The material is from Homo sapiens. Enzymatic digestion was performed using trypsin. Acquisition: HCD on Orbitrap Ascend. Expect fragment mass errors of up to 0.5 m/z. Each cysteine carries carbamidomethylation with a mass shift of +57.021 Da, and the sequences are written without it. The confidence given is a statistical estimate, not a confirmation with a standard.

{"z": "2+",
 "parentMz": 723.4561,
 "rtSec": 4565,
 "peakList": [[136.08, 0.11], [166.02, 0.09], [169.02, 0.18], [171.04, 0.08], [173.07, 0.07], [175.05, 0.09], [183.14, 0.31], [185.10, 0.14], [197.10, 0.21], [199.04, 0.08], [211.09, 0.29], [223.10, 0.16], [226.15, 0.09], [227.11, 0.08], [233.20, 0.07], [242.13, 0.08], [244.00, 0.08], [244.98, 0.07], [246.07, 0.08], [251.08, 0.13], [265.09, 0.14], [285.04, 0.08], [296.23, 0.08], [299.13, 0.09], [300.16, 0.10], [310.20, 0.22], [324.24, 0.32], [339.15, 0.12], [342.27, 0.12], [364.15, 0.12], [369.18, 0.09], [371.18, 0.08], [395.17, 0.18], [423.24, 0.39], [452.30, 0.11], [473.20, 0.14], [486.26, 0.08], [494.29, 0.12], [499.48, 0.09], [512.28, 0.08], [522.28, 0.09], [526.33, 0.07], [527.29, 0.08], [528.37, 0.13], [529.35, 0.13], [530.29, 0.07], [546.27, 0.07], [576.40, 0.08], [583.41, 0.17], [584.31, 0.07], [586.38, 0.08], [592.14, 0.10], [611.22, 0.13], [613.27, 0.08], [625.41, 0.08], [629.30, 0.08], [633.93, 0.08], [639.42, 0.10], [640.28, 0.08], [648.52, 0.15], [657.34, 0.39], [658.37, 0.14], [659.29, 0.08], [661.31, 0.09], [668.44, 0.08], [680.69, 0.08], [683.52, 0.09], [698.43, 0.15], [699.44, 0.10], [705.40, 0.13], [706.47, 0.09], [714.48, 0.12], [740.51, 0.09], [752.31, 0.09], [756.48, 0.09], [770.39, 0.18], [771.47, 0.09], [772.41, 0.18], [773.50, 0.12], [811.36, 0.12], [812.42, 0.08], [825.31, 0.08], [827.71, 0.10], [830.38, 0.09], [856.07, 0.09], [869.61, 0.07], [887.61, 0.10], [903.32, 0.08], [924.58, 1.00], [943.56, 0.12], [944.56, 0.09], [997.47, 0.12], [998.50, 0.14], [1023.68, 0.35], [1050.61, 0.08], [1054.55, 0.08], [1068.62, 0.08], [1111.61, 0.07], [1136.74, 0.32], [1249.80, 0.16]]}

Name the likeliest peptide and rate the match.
{"VPIIVPIMMLAIK(+8)": "very high, 99%"}

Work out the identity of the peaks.
197.10 → b2
310.20 → b3
339.15 → y3
423.24 → b4
452.30 → y4
522.28 → b5
583.41 → y5
584.31 → y5 13C
625.41 → y11^2
924.58 → y8
1023.68 → y9
1136.74 → y10
1249.80 → y11

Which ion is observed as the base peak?
m/z 924.58 = y8; the last 8 residues (PIMMLAIK), charge 1+.